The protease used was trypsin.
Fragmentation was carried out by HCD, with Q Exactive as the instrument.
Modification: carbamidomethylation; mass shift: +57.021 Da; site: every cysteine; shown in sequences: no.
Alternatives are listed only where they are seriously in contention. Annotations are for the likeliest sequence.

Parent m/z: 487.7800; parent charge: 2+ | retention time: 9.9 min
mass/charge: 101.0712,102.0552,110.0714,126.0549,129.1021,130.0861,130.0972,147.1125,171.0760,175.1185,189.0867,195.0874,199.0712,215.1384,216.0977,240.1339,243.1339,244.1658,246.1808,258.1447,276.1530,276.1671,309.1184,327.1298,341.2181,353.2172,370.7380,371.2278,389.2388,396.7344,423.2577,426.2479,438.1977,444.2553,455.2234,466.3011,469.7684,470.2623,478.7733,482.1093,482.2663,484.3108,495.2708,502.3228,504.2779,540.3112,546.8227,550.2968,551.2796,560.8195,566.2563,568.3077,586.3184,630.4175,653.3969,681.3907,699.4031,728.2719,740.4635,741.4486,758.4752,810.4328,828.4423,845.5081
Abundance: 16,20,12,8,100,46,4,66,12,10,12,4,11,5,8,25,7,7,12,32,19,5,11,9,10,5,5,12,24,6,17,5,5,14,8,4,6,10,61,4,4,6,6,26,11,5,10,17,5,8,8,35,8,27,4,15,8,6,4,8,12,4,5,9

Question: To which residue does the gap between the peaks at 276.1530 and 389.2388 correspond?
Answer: The observed gap, 113.0858, agrees with the residue mass of leucine or isoleucine (L/I), 113.0841.

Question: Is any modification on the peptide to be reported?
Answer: No, none to report.

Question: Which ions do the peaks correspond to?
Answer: 147.1125 (y1+); 276.1530 (y2+); 389.2388 (y3+); 502.3228 (y4+); 630.4175 (y5+); 758.4752 (y6+); 845.5081 (y7+); 423.2577 (y7++); 586.3184 (b5+); 699.4031 (b6+); 828.4423 (b7+); 129.1021 (y1-H2O+); 130.0861 (y1-NH3+); 258.1447 (y2-H2O+); 371.2278 (y3-H2O+); 484.3108 (y4-H2O+); 740.4635 (y6-H2O+); 741.4486 (y6-NH3+); 370.7380 (y6-H2O++); 199.0712 (b2-H2O+); 327.1298 (b3-H2O+); 455.2234 (b4-H2O+); 568.3077 (b5-H2O+); 681.3907 (b6-H2O+); 810.4328 (b7-H2O+); 102.0552 (a1+); 189.0867 (a2+); 478.7733 (parent-H2O++); 215.1384 (int. LE-CO); 216.0977 (int. SQ); 243.1339 (int. LE); 101.0712 (immonium Q)

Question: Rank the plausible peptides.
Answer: ESQKLLEK [99%]

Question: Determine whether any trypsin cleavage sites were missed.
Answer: 1 altogether: after K4.

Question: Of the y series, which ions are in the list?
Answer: y1, y2, y3, y4, y5, y6 and y7.

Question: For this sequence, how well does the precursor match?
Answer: Theoretical m/z 487.7795; mass error +1.1 ppm.

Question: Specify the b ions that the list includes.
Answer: b5, b6 and b7.